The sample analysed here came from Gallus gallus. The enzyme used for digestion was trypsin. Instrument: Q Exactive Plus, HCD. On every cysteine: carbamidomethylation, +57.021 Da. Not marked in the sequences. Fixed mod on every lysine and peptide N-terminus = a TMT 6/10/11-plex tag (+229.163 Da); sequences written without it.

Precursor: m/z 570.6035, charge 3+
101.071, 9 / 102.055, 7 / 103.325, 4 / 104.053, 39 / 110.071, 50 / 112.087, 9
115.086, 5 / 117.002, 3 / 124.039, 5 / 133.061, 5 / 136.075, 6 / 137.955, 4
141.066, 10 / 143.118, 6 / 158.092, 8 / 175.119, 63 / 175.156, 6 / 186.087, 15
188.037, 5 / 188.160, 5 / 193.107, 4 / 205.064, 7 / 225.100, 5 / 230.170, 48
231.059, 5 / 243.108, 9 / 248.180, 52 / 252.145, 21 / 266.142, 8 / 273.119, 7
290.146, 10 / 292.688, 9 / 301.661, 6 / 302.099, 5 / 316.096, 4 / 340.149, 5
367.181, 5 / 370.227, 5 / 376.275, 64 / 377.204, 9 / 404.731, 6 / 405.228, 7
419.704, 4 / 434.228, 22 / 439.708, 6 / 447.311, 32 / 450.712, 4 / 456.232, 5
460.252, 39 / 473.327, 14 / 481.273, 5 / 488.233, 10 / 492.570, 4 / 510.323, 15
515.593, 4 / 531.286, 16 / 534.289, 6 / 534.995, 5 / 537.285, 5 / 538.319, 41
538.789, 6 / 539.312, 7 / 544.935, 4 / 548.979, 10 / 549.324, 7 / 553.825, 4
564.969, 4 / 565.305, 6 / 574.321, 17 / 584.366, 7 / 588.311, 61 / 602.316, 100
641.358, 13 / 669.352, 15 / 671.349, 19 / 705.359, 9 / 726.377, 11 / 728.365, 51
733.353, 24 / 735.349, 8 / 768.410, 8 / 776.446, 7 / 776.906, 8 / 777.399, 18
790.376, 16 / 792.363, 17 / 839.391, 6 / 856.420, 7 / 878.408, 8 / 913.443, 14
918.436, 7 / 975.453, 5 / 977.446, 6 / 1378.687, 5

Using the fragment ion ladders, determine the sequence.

For the precursor at m/z 570.6035 in charge state 3+, the neutral mass is 1708.789 Da.

The y-ion series, read from the C-terminus, with a start of 19.018 (water plus a proton):
y1 175.119: +156.101 = R
y2 290.146: +115.027 = D
y4 460.252: +170.106 = possibly A + V, or G + L/I (order not shown)
y 588.311: +128.059 = possibly Q, or A + G (order not shown)
y 735.349: +147.038 = M(+15.99)
y 792.363: +57.014 = G
y 977.446: +185.083 = possibly A + N, or G + Q (order not shown)
Step from the final y ion to the whole peptide (MH+): 732.35 = a gap, left open

b ions, from the N-terminus, starting at a proton (1.007):
b1 377.204: +376.197 = M(+15.99) with the terminal +229.16
b2 434.228: +57.024 = G
b3 531.286: +97.058 = P
b4 602.316: +71.030 = A
b5 733.353: +131.037 = M
b6 790.376: +57.023 = G
b7 918.436: +128.060 = Q
b8 975.453: +57.017 = G

Reading, N- to C-terminus: M[Oxidation]GPAMGQGM[Oxidation]<gap 128.059><gap 170.106>DR (unresolved stretches are given as masses).

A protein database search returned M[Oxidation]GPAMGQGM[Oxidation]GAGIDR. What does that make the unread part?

128.059 = GA (calculated 128.059)
170.106 = GI (calculated 170.106)
Calculated mass 1708.790 Da; observed 1708.789 Da.

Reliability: 99%
Fragment assignments:
101.071  Q immonium
104.053  M immonium
112.087  R-NH3 immonium
158.092  y1-NH3
175.119  y1
186.087  internal GAG
230.170  tag ion
243.108  internal GQG
273.119  y2-NH3
290.146  y2
370.227  b2-CH4SO
377.204  b1
434.228  b2
460.252  y4
531.286  b3
538.319  b4-CH4SO
574.321  a4
588.311  y6
602.316  b4
671.349  y7-CH4SO
705.359  a5
726.377  b6-CH4SO
728.365  y8-CH4SO
733.353  b5
735.349  y7
790.376  b6
792.363  y8
856.420  y9-CH4SO
913.443  y10-CH4SO
918.436  b7
975.453  b8
977.446  y10